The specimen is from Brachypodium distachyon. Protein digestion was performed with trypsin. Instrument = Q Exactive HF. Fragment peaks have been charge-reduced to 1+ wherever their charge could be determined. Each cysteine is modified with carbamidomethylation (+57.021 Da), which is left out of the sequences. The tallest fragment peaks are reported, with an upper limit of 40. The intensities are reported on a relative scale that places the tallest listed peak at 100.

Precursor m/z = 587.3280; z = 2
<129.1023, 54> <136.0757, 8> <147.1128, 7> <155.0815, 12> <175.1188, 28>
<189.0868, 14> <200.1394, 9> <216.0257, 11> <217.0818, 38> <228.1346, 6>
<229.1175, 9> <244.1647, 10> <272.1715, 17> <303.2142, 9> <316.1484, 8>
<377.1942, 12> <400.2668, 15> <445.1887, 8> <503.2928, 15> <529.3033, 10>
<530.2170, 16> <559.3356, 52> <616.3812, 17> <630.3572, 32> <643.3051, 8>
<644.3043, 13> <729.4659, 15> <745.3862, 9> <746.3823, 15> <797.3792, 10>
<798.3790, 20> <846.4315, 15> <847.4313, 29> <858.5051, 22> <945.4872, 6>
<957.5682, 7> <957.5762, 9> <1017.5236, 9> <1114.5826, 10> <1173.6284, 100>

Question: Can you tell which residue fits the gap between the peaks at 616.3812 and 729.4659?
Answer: The residue matching the gap of 113.0847 is leucine or isoleucine (L/I), residue mass 113.0841.

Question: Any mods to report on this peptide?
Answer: Nope.

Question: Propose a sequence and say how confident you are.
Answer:
  SEVELIAEKR | 99%

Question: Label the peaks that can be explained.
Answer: 175.1188 = y1, 189.0868 = a2, 217.0818 = b2, 303.2142 = y2, 316.1484 = b3, 445.1887 = b4, 503.2928 = y4, 616.3812 = y5, 729.4659 = y6, 858.5051 = y7, 957.5762 = y8

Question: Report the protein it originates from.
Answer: malate dehydrogenase (NADP(+)) (LOC100837587, I1I014), residues 406 to 415.

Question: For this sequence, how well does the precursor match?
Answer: The calculated m/z comes out at 587.3273, for an error of +1.1 ppm.

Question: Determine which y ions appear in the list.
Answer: y1, y2, y4, y5, y6, y7 and y8.